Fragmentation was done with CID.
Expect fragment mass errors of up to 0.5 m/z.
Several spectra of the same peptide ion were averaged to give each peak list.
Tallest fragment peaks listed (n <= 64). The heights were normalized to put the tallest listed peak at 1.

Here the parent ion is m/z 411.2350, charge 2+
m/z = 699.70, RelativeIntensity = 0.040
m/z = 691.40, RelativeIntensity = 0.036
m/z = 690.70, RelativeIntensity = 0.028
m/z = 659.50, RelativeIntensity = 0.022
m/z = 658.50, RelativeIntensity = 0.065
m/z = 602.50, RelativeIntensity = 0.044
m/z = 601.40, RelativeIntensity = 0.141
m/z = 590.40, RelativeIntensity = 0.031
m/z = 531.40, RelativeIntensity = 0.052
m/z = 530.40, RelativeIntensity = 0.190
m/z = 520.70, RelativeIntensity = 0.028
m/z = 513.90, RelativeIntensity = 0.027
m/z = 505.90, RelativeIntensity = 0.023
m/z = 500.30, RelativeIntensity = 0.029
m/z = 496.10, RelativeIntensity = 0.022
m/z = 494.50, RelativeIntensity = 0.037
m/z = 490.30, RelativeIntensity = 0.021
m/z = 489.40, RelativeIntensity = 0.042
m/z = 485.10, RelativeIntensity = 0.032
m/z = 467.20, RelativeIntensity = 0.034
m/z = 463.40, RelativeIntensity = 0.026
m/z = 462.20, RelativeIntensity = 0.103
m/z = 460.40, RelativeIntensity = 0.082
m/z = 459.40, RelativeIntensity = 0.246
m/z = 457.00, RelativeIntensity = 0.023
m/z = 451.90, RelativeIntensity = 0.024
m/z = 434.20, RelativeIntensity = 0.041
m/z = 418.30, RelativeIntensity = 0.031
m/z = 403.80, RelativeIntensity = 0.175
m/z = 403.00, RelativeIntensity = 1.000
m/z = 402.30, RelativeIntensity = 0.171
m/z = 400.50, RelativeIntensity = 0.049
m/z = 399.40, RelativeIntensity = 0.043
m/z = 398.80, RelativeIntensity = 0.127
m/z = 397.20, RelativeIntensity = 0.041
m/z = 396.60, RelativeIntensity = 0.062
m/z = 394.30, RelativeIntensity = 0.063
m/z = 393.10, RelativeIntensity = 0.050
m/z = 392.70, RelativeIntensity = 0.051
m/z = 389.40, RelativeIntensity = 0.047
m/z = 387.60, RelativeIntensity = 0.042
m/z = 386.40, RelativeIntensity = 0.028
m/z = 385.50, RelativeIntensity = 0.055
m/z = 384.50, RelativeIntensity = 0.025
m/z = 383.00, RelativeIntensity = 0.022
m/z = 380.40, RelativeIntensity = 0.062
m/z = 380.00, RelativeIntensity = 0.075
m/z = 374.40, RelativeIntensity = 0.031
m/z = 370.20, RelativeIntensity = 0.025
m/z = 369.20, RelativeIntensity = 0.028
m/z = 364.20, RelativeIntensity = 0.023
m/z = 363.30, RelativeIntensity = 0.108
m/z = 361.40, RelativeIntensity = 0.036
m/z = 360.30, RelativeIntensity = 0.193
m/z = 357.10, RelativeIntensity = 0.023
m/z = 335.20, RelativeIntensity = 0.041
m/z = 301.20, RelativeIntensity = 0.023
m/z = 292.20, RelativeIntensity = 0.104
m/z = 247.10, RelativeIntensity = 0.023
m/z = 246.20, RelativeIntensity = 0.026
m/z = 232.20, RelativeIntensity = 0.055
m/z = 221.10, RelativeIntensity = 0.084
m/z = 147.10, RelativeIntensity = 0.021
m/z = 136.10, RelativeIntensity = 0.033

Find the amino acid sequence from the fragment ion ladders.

Precursor m/z 411.2350, charge 2+, neutral mass 820.455 Da.

The y series is read from the C-terminus and starts from water plus a proton (19.018):
y2 232.20: +213.18 = a gap that could be G + R, or N + V
y3 360.30: +128.10 = K/Q
y4 459.40: +99.10 = V
y5 530.40: +71.00 = A
y6 601.40: +71.00 = A
y7 658.50: +57.10 = G
What remains between the final y ion and the whole peptide (MH+)? 162.96 = Y

The b-ion series, read from the N-terminus, with a start of 1.007 (one proton):
b2 221.10: +220.09 = a gap that could be G + Y
b3 292.20: +71.10 = A
b4 363.30: +71.10 = A
b5 462.20: +98.90 = V
b6 590.40: +128.20 = K/Q
Beyond the last b ion, up to the whole peptide (MH+, less water): 213.05 = a gap that could be G + R, or N + V

Partial sequence: YGAAV(K/Q)[213.18 Da].

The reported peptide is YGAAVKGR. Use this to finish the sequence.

The gap of 213.18 is GR, calculated 213.123.
The whole peptide comes to 820.456 Da, against 820.455 measured.

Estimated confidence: 99%
Peak identities:
* 459.40 = y4
* 360.30 = y3
* 530.40 = y5
* 402.30 = precursor-H2O(2+)
* 601.40 = y6
* 363.30 = b4
* 292.20 = b3
* 462.20 = b5
* 221.10 = b2
* 460.40 = y4 isotope
* 658.50 = y7
* 232.20 = y2
* 531.40 = y5 isotope
* 602.50 = y6 isotope
* 361.40 = y3 isotope
* 590.40 = b6
* 463.40 = b5 isotope
* 364.20 = b4 isotope
* 659.50 = y7 isotope